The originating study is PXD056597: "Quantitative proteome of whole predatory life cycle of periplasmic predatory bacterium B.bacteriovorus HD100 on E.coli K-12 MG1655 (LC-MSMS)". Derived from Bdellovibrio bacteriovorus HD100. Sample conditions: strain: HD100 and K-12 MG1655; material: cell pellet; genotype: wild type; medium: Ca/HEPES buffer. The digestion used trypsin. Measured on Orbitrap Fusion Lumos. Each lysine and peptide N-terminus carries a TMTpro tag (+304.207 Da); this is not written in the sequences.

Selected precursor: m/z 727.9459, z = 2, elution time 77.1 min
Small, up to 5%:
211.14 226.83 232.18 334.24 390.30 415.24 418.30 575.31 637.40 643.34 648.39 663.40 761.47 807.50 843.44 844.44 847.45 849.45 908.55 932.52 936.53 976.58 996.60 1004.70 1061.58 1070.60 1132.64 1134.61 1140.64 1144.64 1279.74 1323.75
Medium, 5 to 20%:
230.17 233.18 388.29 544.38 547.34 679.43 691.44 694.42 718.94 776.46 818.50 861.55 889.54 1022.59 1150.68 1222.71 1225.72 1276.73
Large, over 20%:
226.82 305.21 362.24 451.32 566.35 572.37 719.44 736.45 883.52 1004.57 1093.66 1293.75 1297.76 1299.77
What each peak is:
internal PL 211.14
whole tag 305.21
a1 334.24
b1 362.24
internal PLFG 415.24
y1 451.32
a3 544.38
y2 566.35
b3 572.37
internal PLFGLD 643.34
y3 679.43
a4 691.44
precursor-H2O^2 718.94
b4 719.44
y4 736.45
b5 776.46
a6 861.55
y5 883.52
b6 889.54
a7 976.58
y6 996.60
b7 1004.57
y7 1093.66
Best candidate: GPLFGLDK - secure, 99%
Formula: C56[13C]14H113N11[15N]4O17
Theoretical neutral mass: 1453.8790 Da
Bonds covered: 7 of 7
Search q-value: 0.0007
From protein: Lon protease (lon, Q6MH16)